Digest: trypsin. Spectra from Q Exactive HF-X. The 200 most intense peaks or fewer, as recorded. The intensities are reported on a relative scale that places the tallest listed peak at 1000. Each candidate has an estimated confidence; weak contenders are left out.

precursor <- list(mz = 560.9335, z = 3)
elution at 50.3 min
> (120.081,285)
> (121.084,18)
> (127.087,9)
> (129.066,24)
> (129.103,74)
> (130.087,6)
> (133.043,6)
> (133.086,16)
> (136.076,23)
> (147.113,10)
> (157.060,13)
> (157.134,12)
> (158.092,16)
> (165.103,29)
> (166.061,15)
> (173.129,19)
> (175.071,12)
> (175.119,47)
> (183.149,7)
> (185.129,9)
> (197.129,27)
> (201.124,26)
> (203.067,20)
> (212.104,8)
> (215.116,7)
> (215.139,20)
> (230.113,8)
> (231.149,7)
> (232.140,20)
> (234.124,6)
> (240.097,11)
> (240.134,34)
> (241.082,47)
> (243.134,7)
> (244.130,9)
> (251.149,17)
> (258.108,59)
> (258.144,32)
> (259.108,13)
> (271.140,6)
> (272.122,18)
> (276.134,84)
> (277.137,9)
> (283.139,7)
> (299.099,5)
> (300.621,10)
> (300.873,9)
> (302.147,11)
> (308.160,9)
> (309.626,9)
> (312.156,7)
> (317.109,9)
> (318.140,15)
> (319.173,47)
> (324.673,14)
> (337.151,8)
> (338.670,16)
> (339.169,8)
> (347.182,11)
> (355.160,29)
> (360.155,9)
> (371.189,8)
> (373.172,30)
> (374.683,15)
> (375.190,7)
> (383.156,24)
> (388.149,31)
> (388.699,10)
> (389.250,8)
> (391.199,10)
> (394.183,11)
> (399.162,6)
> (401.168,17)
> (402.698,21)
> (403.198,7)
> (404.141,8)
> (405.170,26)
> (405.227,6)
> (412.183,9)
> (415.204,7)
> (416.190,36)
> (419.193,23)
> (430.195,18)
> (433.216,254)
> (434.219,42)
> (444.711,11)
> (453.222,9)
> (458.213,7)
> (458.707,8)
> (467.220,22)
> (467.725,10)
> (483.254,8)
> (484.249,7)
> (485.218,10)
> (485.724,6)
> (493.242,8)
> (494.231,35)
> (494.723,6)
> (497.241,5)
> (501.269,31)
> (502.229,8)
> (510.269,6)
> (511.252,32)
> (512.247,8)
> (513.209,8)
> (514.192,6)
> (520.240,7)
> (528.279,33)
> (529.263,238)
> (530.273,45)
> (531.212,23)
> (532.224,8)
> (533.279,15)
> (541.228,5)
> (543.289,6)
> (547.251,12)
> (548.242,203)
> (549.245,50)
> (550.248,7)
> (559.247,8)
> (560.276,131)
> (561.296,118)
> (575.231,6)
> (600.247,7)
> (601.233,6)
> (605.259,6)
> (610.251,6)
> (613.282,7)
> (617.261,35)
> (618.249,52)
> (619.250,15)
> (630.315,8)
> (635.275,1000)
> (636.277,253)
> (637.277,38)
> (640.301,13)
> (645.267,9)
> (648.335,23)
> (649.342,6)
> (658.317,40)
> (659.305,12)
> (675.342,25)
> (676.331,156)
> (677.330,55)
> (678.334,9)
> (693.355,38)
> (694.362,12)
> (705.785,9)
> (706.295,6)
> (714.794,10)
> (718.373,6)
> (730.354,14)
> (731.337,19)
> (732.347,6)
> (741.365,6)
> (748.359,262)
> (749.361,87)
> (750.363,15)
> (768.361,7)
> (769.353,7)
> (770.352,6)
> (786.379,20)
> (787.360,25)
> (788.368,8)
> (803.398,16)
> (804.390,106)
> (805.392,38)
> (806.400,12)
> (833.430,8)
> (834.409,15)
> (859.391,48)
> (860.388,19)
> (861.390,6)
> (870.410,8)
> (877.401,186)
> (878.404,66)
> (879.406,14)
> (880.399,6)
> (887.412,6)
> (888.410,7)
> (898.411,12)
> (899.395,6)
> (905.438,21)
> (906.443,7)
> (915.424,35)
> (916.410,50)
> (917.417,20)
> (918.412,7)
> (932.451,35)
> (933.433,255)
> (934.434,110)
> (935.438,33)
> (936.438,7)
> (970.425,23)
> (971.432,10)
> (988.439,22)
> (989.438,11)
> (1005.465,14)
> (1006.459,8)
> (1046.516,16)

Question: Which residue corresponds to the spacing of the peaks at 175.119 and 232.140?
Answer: For a gap of 57.021, the match is glycine (G), with residue mass 57.021.

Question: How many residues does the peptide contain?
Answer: Residues: 15.

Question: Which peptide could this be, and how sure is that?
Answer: KEN(deam)GVFQEISN(deam)NSGR [high]

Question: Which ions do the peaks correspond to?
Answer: y(6) (635.28), immonium F (120.08), y(7) (748.36), b(8) (933.43), y(4) (433.22), y(6) 13C (636.28), b(5) (529.26), y(5) (548.24), y(8) (877.40), b(6) (676.33), b(8) 13C (934.43), b(7) (804.39), y(7) 13C (749.36), internal FQ (276.13), y(8) 13C (878.40), internal QE (258.11), b(6) 13C (677.33), y(6)-NH3 (618.25), y(5) 13C (549.25), b(8)-NH3 (916.41), y(8)-H2O (859.39), y(3) (319.17), y(1) (175.12), y(4) 13C (434.22), b(6)-H2O (658.32), b(7) 13C (805.39), y(6) 13C2 (637.28), y(4)-NH3 (416.19), y(9)-H2O(2+) (494.23), y(6)-H2O (617.26), b(8)-H2O (915.42), b(2)-H2O (240.13), b(8) 13C2 (935.44), b(5)-H2O (511.25), b(2) (258.14), a(5) (501.27), b(3) (373.17), b(3)-H2O (355.16), internal IS (201.12), b(7)-NH3 (787.36), a(6) (648.34), internal N(deam)GVF (419.19), y(5)-NH3 (531.21), b(8)(2+) (467.22), y(9)-NH3 (988.44), a(8) (905.44), b(7)(2+) (402.70), internal SN(deam) (203.07), internal EI-CO (215.14), b(7)-H2O (786.38), y(2) (232.14), b(8)-NH3 13C (917.42), internal IS-CO (173.13), y(7)-NH3 (731.34), y(8)-H2O 13C (860.39), internal N(deam)GV (272.12), immonium F 13C (121.08), b(4) (430.20), internal EN(deam)GV (401.17), b(6)(2+) (338.67), y(1)-NH3 (158.09), b(9) (1046.52), y(6)(2+) (318.14), y(7) 13C2 (750.36), y(6)-NH3 13C (619.25), y(7)(2+) (374.68), y(9) (1005.47), y(8) 13C2 (879.41), y(7)-H2O (730.35), internal SN(deam)-CO (175.07), b(6)-NH3 (659.31), b(7) 13C2 (806.40), y(9)-NH3 13C (989.44), b(7)-NH3(2+) (394.18), y(3)-NH3 (302.15), internal QE-H2O (240.10), b(8)(2+) 13C (467.73), b(4)-H2O (412.18), y(6)-NH3(2+) (309.63), b(6) 13C2 (678.33), internal FQ 13C (277.14), internal SN(deam)N (317.11), b(6)(2+) 13C (339.17), internal QE-CO (230.11), b(8)-NH3(2+) (458.71), internal SN(deam)NS (404.14), b(7)-NH3 13C (788.37), y(5) 13C2 (550.25), internal EI (243.13), a(8) 13C (906.44), b(7)(2+) 13C (403.20), y(2)-NH3 (215.12), b(8)-H2O(2+) (458.21), b(8) 13C3 (936.44), y(4)-H2O (415.20), a(6) 13C (649.34), y(8)-H2O 13C2 (861.39), y(7)-NH3 13C (732.35), y(9)-NH3(2+) (494.72), internal SN(deam)N-H2O (299.10)